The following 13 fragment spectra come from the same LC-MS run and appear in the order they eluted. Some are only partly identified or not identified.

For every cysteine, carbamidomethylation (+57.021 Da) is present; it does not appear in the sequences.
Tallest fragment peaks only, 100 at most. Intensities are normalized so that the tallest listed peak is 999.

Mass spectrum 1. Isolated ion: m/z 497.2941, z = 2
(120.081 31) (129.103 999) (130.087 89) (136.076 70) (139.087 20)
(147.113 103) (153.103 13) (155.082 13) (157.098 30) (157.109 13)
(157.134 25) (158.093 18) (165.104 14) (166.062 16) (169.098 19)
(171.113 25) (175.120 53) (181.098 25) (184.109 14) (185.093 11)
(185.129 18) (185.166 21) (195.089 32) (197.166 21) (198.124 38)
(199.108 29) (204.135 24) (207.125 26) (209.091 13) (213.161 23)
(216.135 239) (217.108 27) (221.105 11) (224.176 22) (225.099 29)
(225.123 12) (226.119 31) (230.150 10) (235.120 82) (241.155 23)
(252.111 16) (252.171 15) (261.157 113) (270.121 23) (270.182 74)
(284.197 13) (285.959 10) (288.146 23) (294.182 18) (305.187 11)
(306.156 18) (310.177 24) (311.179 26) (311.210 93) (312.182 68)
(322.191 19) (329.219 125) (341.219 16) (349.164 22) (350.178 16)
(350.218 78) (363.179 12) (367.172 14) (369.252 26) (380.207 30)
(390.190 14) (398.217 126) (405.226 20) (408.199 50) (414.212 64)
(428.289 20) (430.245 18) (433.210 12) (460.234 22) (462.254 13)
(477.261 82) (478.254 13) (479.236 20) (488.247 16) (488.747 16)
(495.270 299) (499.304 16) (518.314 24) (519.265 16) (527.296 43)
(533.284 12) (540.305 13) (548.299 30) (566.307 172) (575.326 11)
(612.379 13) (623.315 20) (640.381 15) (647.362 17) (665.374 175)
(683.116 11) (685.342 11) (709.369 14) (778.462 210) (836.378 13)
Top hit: SKLVPAHGGK (firm)
Mass error: -3.1 ppm
Matched intensity: 54%
Cleavages seen: 7 of 9
Labelled peaks: 147.113 [y1]; 204.135 [y2]; 261.157 [y3]; 398.217 [y4]; 566.307 [y6]; 665.374 [y7]; 778.462 [y8]; 216.135 [b2]; 329.219 [b3]; 428.289 [b4]; 129.103 [y1-H2O]; 130.087 [y1-NH3]; 380.207 [y4-H2O]; 198.124 [b2-H2O]; 199.108 [b2-NH3]; 311.210 [b3-H2O]; 252.111 [int HGG]; 306.156 [int PAH]; 363.179 [int PAHG]; 405.226 [int VPAH]

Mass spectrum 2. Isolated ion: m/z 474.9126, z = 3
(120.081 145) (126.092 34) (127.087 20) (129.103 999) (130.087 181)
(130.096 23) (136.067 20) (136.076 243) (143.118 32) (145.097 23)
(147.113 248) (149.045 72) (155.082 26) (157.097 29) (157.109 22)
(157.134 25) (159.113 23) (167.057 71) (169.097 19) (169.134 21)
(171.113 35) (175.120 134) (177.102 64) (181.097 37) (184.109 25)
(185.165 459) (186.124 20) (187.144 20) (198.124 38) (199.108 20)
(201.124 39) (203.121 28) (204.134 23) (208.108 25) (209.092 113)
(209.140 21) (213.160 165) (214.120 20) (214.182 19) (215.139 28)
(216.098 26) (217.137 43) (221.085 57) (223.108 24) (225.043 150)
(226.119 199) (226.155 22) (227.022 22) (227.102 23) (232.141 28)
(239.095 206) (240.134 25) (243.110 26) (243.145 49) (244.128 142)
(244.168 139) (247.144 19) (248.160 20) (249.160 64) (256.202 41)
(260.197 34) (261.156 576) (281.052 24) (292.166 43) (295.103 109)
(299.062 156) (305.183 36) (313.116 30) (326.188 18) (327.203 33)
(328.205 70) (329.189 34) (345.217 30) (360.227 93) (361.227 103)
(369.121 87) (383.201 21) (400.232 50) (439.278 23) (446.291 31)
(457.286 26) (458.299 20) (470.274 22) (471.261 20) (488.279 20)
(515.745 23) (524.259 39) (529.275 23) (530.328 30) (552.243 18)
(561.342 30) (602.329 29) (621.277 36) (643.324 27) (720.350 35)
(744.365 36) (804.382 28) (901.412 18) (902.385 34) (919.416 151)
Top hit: VLYKDSDNQVNK (firm)
Mass error: +0.6 ppm
Matched intensity: 49%
Cleavages seen: 9 of 11
Labelled peaks: 147.113 [y1]; 261.156 [y2]; 360.227 [y3]; 488.279 [y4]; 602.329 [y5]; 804.382 [y7]; 919.416 [y8]; 524.259 [y9²⁺]; 213.160 [b2]; 129.103 [y1-H2O]; 130.087 [y1-NH3]; 243.145 [y2-H2O]; 244.128 [y2-NH3]; 470.274 [y4-H2O]; 471.261 [y4-NH3]; 901.412 [y8-H2O]; 902.385 [y8-NH3]; 515.745 [y9-NH3²⁺]; 185.165 [a2]; 136.076 [imm Y]

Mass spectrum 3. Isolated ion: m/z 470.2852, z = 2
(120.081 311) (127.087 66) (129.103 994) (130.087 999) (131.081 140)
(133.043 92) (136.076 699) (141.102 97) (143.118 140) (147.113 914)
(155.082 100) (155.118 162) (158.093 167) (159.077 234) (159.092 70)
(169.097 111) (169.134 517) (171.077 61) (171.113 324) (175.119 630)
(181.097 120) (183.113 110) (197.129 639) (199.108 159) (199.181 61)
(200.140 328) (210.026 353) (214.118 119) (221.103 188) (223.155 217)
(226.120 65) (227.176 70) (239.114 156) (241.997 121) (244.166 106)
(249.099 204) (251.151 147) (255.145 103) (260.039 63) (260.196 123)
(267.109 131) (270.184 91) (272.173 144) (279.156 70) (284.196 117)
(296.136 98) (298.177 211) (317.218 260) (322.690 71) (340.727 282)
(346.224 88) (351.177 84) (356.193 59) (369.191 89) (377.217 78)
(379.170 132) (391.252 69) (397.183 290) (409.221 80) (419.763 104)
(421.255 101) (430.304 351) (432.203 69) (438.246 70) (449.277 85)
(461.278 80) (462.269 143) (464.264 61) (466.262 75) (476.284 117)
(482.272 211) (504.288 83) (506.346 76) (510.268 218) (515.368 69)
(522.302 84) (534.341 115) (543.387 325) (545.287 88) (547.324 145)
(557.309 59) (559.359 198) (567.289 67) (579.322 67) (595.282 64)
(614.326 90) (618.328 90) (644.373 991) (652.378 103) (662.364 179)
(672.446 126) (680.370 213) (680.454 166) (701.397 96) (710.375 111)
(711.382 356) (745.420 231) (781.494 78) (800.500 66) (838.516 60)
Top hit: TGTHILGIK (firm)
Mass error: +1.0 ppm
Matched intensity: 36%
Cleavages seen: 8 of 8
Labelled peaks: 147.113 [y1]; 260.196 [y2]; 317.218 [y3]; 430.304 [y4]; 543.387 [y5]; 340.727 [y6²⁺]; 781.494 [y7]; 391.252 [y7²⁺]; 838.516 [y8]; 419.763 [y8²⁺]; 159.077 [b2]; 397.183 [b4]; 510.268 [b5]; 680.370 [b7]; 129.103 [y1-H2O]; 130.087 [y1-NH3]; 379.170 [b4-H2O]; 662.364 [b7-H2O]; 131.081 [a2]; 369.191 [a4]; 482.272 [a5]; 652.378 [a7]; 461.278 [precursor-H2O²⁺]; 284.196 [int ILG]; 296.136 [int GTH]; 409.221 [int GTHI]; 421.255 [int HILG]

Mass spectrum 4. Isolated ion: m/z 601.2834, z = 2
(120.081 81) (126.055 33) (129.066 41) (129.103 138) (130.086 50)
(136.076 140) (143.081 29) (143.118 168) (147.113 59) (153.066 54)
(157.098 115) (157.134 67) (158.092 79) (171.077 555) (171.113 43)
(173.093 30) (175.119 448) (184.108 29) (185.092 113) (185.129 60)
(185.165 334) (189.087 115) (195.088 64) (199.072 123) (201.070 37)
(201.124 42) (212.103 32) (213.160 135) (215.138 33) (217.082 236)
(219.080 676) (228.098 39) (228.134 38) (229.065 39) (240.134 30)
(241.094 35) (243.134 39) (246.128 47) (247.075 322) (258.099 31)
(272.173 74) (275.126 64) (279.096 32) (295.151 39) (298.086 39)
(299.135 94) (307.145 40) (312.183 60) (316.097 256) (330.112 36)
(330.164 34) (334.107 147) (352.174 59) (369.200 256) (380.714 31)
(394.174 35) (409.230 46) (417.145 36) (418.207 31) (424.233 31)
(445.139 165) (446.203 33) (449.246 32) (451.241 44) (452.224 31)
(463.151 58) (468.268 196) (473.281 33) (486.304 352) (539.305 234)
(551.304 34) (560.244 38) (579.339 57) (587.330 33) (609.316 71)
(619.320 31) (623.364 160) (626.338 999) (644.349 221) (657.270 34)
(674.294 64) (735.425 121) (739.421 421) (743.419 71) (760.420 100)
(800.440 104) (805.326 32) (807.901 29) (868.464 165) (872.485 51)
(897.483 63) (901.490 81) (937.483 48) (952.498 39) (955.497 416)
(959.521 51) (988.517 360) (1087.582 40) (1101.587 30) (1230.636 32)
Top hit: DMSEISAVGHR (firm)
Mass error: -2.9 ppm
Matched intensity: 56%
Cleavages seen: 8 of 10
Labelled peaks: 175.119 [y1]; 369.200 [y3]; 468.268 [y4]; 539.305 [y5]; 626.338 [y6]; 739.421 [y7]; 868.464 [y8]; 955.497 [y9]; 247.075 [b2]; 334.107 [b3]; 463.151 [b4]; 158.092 [y1-NH3]; 295.151 [y2-NH3]; 352.174 [y3-NH3]; 451.241 [y4-NH3]; 609.316 [y6-NH3]; 937.483 [y9-H2O]; 229.065 [b2-H2O]; 316.097 [b3-H2O]; 445.139 [b4-H2O]; 219.080 [a2]; 129.103 [int VG-CO]; 143.118 [int AV-CO]; 157.098 [int VG]; 171.113 [int AV]; 189.087 [int SE-CO]; 195.088 [int GH]; 199.072 [int SE-H2O]; 201.124 [int IS]; 215.138 [int EI-CO]; 217.082 [int SE]; 228.134 [int AVG]; 243.134 [int EI]; 330.164 [int SEI]

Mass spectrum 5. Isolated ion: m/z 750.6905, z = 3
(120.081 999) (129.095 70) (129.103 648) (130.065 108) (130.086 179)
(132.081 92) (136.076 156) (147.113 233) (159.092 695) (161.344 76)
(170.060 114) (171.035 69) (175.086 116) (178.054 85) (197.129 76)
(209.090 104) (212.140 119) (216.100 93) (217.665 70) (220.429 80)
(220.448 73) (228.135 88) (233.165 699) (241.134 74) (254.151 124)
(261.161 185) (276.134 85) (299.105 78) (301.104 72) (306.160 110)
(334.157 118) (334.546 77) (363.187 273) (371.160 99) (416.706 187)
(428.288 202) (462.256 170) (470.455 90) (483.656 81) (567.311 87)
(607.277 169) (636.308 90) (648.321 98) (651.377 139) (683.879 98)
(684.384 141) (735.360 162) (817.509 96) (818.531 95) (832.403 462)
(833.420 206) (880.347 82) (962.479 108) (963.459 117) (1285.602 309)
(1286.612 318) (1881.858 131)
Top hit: IFWENM(ox)KPNGGGAPSGEVSEK (good)
Mass error: +3.3 ppm
Matched intensity: 57%
Cleavages seen: 7 of 20
Labelled peaks: 147.113 [y1]; 363.187 [y3]; 462.256 [y4]; 648.321 [y6]; 832.403 [y8]; 416.706 [y8²⁺]; 1285.602 [y14]; 261.161 [b2]; 129.103 [y1-H2O]; 130.086 [y1-NH3]; 233.165 [a2]; 306.160 [int FW-CO]; 334.157 [int FW]; 120.081 [imm F]; 159.092 [imm W]; 1286.612 [y14 isotope]

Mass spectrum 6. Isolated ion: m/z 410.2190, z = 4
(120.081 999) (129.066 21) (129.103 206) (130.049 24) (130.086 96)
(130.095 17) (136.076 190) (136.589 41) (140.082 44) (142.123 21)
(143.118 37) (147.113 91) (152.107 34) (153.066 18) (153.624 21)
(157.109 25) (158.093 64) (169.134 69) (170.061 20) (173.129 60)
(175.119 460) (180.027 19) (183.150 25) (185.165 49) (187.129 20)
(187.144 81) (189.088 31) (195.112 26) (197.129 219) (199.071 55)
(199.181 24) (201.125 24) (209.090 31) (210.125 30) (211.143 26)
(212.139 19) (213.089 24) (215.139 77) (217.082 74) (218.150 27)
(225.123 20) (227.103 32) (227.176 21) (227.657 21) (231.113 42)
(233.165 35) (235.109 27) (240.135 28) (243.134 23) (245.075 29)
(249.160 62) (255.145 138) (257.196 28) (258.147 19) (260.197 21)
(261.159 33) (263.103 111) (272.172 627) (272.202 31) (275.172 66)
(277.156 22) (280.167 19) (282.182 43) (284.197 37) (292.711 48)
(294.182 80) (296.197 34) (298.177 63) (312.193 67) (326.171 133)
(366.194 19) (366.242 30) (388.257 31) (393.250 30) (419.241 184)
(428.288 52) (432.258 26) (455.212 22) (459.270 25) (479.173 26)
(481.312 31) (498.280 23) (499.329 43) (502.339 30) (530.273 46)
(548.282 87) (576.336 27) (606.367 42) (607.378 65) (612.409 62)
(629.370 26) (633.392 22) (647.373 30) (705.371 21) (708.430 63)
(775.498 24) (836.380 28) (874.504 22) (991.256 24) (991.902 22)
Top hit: KKEIIFDTDEFPR (firm)
Mass error: +0.5 ppm
Matched intensity: 56%
Cleavages seen: 8 of 12
Labelled peaks: 175.119 [y1]; 272.172 [y2]; 136.589 [y2²⁺]; 419.241 [y3]; 210.125 [y3²⁺]; 548.282 [y4]; 257.196 [b2]; 129.103 [b2²⁺]; 499.329 [b4]; 612.409 [b5]; 874.504 [b7]; 157.109 [y1-H2O]; 158.093 [y1-NH3]; 255.145 [y2-NH3]; 530.273 [y4-H2O]; 481.312 [b4-H2O]; 189.088 [int DT-CO]; 199.071 [int DT-H2O]; 199.181 [int II-CO]; 215.139 [int EI-CO]; 217.082 [int DT]; 225.123 [int EI-H2O]; 227.176 [int II]; 233.165 [int IF-CO]; 235.109 [int FD-CO]; 240.135 [int KE-H2O]; 243.134 [int EI]; 245.075 [int DE]; 258.147 [int KE]; 261.159 [int IF]; 263.103 [int FD]; 120.081 [imm F]

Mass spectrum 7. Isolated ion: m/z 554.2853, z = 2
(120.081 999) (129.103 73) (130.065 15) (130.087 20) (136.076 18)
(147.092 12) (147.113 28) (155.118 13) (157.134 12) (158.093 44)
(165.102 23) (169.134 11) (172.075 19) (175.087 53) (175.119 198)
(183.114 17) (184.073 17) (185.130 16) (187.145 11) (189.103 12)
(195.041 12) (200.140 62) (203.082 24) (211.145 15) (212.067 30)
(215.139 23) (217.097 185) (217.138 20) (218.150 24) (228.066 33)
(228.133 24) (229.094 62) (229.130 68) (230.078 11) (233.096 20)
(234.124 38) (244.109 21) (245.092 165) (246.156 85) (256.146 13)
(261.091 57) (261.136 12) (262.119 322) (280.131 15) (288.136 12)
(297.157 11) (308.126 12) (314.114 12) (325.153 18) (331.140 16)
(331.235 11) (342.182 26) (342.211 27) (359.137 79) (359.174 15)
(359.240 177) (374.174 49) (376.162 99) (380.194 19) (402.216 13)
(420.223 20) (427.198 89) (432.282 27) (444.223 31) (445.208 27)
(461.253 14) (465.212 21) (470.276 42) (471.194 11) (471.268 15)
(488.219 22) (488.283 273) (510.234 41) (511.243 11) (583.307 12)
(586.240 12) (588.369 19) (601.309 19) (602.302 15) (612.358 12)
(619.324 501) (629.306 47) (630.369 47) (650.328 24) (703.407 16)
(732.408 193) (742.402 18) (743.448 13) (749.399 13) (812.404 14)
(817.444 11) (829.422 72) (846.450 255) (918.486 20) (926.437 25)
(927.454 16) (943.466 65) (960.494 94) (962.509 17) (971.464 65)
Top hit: FNNLMEIAR (firm)
Mass error: +1.6 ppm
Matched intensity: 72%
Cleavages seen: 8 of 8
Labelled peaks: 175.119 [y1]; 246.156 [y2]; 359.240 [y3]; 488.283 [y4]; 619.324 [y5]; 732.408 [y6]; 846.450 [y7]; 960.494 [y8]; 262.119 [b2]; 376.162 [b3]; 158.093 [y1-NH3]; 229.130 [y2-NH3]; 342.211 [y3-NH3]; 470.276 [y4-H2O]; 601.309 [y5-H2O]; 602.302 [y5-NH3]; 829.422 [y7-NH3]; 943.466 [y8-NH3]; 244.109 [b2-H2O]; 245.092 [b2-NH3]; 359.137 [b3-NH3]; 234.124 [a2]; 157.134 [int IA-CO]; 185.130 [int IA]; 200.140 [int NL-CO]; 228.133 [int NL]; 229.094 [int NN]; 233.096 [int ME-CO]; 261.091 [int ME]; 359.174 [int NLM]; 374.174 [int LME]; 488.219 [int NLME]; 120.081 [imm F]

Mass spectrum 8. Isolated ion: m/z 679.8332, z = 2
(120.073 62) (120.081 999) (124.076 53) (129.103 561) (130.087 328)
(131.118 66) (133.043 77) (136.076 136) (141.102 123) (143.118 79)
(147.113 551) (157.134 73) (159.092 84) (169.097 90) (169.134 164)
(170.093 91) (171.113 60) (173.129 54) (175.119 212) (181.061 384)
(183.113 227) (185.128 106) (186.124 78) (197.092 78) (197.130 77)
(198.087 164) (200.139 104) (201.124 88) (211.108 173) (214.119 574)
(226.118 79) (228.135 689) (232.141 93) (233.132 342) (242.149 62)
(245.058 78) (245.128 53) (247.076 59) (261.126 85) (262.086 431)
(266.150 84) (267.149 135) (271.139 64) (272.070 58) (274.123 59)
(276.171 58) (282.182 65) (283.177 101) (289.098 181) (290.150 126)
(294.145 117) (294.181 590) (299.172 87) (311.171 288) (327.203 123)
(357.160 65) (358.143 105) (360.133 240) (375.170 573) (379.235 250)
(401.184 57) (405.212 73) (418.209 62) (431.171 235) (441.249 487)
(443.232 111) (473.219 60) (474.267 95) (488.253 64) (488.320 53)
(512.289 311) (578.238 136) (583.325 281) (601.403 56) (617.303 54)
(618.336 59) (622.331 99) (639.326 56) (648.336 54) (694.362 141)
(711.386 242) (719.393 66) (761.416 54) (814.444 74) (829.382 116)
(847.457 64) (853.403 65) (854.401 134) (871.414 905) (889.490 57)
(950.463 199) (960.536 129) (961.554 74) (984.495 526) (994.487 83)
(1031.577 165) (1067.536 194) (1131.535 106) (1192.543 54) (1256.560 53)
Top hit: INM(ox)ICQAAFFK (firm)
Mass error: -0.3 ppm
Matched intensity: 60%
Cleavages seen: 9 of 10
Labelled peaks: 147.113 [y1]; 294.181 [y2]; 441.249 [y3]; 512.289 [y4]; 583.325 [y5]; 711.386 [y6]; 871.414 [y7]; 984.495 [y8]; 1131.535 [y9]; 228.135 [b2]; 375.170 [b3]; 488.253 [b4]; 129.103 [y1-H2O]; 130.087 [y1-NH3]; 276.171 [y2-H2O]; 694.362 [y6-NH3]; 1067.536 [y9-CH4SO]; 211.108 [b2-NH3]; 311.171 [b3-CH4SO]; 357.160 [b3-H2O]; 358.143 [b3-NH3]; 200.139 [a2]; 233.132 [int M(ox)I-CO]; 261.126 [int M(ox)I]; 262.086 [int NM(ox)]; 271.139 [int QAA]; 274.123 [int IC]; 289.098 [int CQ]; 290.150 [int AAF]; 360.133 [int CQA]; 418.209 [int QAAF]; 431.171 [int CQAA]; 473.219 [int ICQA]; 120.081 [imm F]; 133.043 [imm C(cam)]

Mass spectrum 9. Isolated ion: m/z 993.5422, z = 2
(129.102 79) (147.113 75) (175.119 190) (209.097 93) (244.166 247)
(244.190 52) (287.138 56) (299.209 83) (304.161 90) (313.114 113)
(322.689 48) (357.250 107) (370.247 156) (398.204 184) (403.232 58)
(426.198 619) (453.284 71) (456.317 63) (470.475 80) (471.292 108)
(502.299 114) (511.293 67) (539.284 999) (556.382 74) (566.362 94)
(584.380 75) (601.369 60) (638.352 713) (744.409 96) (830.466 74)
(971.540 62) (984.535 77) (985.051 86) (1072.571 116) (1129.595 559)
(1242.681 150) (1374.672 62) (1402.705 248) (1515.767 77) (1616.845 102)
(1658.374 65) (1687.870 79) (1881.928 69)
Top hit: KGLATLCIGGGQGTAVVVER (firm)
Mass error: -1.5 ppm
Matched intensity: 42%
Cleavages seen: 14 of 19
Labelled peaks: 175.119 [y1]; 304.161 [y2]; 403.232 [y3]; 502.299 [y4]; 601.369 [y5]; 830.466 [y8]; 1072.571 [y11]; 1129.595 [y12]; 1242.681 [y13]; 1402.705 [y14]; 1616.845 [y16]; 1687.870 [y17]; 299.209 [b3]; 370.247 [b4]; 471.292 [b5]; 584.380 [b6]; 744.409 [b7]; 971.540 [b10]; 287.138 [y2-NH3]; 453.284 [b5-H2O]; 566.362 [b6-H2O]; 556.382 [a6]; 984.535 [precursor-H2O²⁺]

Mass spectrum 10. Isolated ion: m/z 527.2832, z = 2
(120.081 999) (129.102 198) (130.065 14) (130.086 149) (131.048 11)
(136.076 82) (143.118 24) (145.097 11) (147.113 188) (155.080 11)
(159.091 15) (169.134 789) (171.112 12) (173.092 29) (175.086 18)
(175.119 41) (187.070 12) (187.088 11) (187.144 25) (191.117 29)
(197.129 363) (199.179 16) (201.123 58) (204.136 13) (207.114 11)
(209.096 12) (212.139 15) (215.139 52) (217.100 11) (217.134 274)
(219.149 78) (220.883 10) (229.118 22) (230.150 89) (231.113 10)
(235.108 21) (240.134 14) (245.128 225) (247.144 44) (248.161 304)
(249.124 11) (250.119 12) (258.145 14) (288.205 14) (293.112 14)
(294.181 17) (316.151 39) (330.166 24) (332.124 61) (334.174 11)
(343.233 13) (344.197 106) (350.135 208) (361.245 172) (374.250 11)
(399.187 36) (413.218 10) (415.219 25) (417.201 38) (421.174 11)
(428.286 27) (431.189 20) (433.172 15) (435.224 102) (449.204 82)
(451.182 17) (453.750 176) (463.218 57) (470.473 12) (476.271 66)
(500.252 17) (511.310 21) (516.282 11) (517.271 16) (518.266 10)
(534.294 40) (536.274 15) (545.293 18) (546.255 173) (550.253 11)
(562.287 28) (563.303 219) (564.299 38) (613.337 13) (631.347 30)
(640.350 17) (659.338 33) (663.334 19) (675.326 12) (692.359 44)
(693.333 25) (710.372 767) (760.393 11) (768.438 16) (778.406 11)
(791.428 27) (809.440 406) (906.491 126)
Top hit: FPVFSDITK (firm)
Mass error: -2.3 ppm
Matched intensity: 85%
Cleavages seen: 8 of 8
Labelled peaks: 147.113 [y1]; 248.161 [y2]; 361.245 [y3]; 476.271 [y4]; 563.303 [y5]; 710.372 [y6]; 809.440 [y7]; 906.491 [y8]; 453.750 [y8²⁺]; 245.128 [b2]; 344.197 [b3]; 129.102 [y1-H2O]; 130.086 [y1-NH3]; 230.150 [y2-H2O]; 343.233 [y3-H2O]; 545.293 [y5-H2O]; 692.359 [y6-H2O]; 791.428 [y7-H2O]; 217.134 [a2]; 169.134 [int PV-CO]; 187.144 [int IT-CO]; 197.129 [int PV]; 201.123 [int DI-CO]; 207.114 [int FS-CO]; 215.139 [int IT]; 219.149 [int VF-CO]; 229.118 [int DI]; 235.108 [int FS]; 247.144 [int VF]; 316.151 [int SDI]; 330.166 [int DIT]; 332.124 [int FSD-H2O]; 334.174 [int VFS]; 350.135 [int FSD]; 417.201 [int SDIT]; 449.204 [int VFSD]; 463.218 [int FSDI]; 546.255 [int PVFSD]; 659.338 [int PVFSDI]; 120.081 [imm F]

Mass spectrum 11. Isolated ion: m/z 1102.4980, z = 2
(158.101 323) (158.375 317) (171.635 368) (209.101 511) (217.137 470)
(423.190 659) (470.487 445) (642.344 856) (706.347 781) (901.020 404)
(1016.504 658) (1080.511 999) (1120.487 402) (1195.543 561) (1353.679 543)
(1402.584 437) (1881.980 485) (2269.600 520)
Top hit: MLSSDVSAAFDPNYPSVM(ox)EK (tentative)
Labelled peaks: 423.190 [y3]; 706.347 [y6]; 1080.511 [y9]; 1195.543 [y10]; 642.344 [y6-CH4SO]; 1016.504 [y9-CH4SO]; 217.137 [a2]

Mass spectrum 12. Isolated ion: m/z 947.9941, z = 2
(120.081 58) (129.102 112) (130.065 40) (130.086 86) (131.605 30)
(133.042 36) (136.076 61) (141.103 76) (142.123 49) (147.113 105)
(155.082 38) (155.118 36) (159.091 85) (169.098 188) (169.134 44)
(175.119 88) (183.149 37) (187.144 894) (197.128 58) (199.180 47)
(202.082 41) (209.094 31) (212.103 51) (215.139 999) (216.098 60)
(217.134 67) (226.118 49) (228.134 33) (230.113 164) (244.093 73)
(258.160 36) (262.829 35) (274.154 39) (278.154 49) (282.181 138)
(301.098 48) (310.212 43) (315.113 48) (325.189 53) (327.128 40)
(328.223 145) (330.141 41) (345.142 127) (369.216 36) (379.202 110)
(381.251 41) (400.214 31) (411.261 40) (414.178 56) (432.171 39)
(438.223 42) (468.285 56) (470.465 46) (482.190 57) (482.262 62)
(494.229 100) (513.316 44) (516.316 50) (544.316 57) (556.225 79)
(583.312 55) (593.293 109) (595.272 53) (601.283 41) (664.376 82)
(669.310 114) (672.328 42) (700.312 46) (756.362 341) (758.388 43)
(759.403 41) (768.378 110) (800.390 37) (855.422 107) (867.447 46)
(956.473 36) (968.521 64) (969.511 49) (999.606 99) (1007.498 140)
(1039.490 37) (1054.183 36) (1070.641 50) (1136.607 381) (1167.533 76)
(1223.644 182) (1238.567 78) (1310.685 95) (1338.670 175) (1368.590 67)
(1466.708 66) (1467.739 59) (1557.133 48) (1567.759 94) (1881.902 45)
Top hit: TLITQDSPALVYVDTMK (firm)
Mass error: -1.1 ppm
Matched intensity: 63%
Cleavages seen: 14 of 16
Labelled peaks: 147.113 [y1]; 278.154 [y2]; 379.202 [y3]; 494.229 [y4]; 593.293 [y5]; 756.362 [y6]; 855.422 [y7]; 968.521 [y8]; 1136.607 [y10]; 1223.644 [y11]; 1338.670 [y12]; 1466.708 [y13]; 1567.759 [y14]; 215.139 [b2]; 328.223 [b3]; 759.403 [b7]; 129.102 [y1-H2O]; 130.086 [y1-NH3]; 197.128 [b2-H2O]; 310.212 [b3-H2O]; 411.261 [b4-H2O]; 187.144 [a2]; 141.103 [int PA-CO]; 169.098 [int PA]; 212.103 [int TQ-H2O]; 216.098 [int QD-CO]; 230.113 [int TQ]; 244.093 [int QD]; 282.181 [int PAL]; 327.128 [int TQD-H2O]; 345.142 [int TQD]; 369.216 [int SPAL]; 381.251 [int PALV]; 432.171 [int TQDS]; 544.316 [int PALVY]; 136.076 [imm Y]

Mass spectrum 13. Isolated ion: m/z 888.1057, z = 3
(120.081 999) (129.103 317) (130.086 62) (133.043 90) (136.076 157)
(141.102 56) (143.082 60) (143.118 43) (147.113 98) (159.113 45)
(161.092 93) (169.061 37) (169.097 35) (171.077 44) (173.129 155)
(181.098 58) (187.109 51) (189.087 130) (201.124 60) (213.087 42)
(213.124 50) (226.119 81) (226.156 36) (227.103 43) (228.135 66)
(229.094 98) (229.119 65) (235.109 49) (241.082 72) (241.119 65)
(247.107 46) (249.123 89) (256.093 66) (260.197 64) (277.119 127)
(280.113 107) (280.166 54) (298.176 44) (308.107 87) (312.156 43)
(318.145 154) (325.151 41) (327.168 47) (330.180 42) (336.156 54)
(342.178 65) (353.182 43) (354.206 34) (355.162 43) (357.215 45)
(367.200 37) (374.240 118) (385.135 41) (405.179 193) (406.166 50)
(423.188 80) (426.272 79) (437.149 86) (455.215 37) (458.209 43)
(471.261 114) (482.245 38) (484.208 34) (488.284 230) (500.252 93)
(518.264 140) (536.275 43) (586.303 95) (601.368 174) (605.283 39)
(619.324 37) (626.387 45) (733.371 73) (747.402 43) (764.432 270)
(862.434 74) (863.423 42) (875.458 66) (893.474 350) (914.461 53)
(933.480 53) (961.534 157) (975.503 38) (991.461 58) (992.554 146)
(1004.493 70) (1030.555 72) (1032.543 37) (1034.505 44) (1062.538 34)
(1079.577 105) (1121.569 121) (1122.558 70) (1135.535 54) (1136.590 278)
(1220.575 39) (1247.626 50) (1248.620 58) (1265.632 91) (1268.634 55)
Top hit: STFSIKPTVCFEEGSVEYLNNLK (firm)
Mass error: -1.6 ppm
Matched intensity: 73%
Cleavages seen: 17 of 22
Labelled peaks: 147.113 [y1]; 260.197 [y2]; 374.240 [y3]; 488.284 [y4]; 601.368 [y5]; 764.432 [y6]; 893.474 [y7]; 1079.577 [y9]; 1136.590 [y10]; 1265.632 [y11]; 189.087 [b2]; 336.156 [b3]; 423.188 [b4]; 536.275 [b5]; 961.534 [b9]; 1121.569 [b10]; 1268.634 [b11]; 129.103 [y1-H2O]; 130.086 [y1-NH3]; 357.215 [y3-NH3]; 471.261 [y4-NH3]; 747.402 [y6-NH3]; 875.458 [y7-H2O]; 1247.626 [y11-H2O]; 1248.620 [y11-NH3]; 991.461 [y17-NH3²⁺]; 171.077 [b2-H2O]; 318.145 [b3-H2O]; 405.179 [b4-H2O]; 518.264 [b5-H2O]; 161.092 [a2]; 159.113 [int SV-CO]; 169.097 [int SV-H2O]; 173.129 [int SI-CO]; 187.109 [int SV]; 201.124 [int SI]; 226.156 [int KP]; 228.135 [int LN]; 229.094 [int NN]; 229.119 [int VE]; 235.109 [int FS]; 249.123 [int TF]; 277.119 [int FE]; 280.113 [int CF-CO]; 280.166 [int PTV-H2O]; 298.176 [int PTV]; 308.107 [int CF]; 342.178 [int LNN]; 426.272 [int SIKP]; 437.149 [int CFE]; 458.209 [int PTVC]; 120.081 [imm F]; 133.043 [imm C(cam)]; 136.076 [imm Y]

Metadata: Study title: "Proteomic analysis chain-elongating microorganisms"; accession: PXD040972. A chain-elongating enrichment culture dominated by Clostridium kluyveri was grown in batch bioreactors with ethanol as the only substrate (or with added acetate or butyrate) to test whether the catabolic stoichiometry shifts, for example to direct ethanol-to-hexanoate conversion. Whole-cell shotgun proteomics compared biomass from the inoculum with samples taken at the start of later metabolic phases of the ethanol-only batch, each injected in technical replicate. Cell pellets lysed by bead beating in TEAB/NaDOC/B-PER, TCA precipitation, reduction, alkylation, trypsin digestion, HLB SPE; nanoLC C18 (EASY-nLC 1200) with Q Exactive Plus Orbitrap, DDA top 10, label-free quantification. Sample details: organism: Clostridium kluyveri-dominated enrichment culture; material: cell pellet; medium: mineral medium. Protein cleavage by trypsin. Fragmentation: HCD.